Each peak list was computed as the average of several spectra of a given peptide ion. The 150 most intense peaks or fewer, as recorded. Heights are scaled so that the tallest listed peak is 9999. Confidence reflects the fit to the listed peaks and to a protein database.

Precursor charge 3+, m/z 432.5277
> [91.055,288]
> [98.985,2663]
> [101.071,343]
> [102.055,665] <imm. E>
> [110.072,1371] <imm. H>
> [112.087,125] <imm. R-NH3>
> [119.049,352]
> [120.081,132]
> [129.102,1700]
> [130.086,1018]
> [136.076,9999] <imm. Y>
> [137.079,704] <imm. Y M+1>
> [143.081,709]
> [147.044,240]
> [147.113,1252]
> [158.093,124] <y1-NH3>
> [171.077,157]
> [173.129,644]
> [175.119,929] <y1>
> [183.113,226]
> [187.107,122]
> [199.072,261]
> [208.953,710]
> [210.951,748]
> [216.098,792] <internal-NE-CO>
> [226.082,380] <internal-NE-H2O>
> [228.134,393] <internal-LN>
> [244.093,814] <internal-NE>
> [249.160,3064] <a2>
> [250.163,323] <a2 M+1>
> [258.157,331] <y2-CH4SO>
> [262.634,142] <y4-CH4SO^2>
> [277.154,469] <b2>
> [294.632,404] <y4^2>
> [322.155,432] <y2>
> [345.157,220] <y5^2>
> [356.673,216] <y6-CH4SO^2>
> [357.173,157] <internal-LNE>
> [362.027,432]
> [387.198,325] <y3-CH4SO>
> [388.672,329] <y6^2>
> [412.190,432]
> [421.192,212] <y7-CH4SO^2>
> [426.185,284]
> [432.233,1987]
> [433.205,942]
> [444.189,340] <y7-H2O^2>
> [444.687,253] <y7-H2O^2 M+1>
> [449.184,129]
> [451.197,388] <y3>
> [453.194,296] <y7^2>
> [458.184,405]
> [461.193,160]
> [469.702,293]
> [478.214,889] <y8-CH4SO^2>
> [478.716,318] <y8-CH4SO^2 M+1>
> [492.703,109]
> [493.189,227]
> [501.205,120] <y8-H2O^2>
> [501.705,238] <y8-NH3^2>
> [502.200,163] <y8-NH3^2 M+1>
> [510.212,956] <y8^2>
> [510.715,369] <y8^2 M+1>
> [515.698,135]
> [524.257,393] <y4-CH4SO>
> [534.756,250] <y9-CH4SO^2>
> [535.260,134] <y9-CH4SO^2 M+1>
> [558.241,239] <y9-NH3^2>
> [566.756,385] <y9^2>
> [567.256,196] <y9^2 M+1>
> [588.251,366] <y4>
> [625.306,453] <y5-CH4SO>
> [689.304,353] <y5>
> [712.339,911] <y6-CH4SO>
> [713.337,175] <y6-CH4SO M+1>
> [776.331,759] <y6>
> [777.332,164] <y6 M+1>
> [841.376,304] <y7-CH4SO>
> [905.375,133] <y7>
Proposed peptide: YLNESTHEM[Oxidation]R (99%)
Modified residues: oxidation on M9; Elemental formula: C53H82N16O20S; Monoisotopic mass: 1294.5612 Da; From protein: Fe(3+) dicitrate transport protein FecA (fecA, P13036); Position in protein: 443-452; Species: Escherichia coli; Residues the ladder does not order: none

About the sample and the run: Species of origin: Escherichia coli. The method of fragmentation was HCD.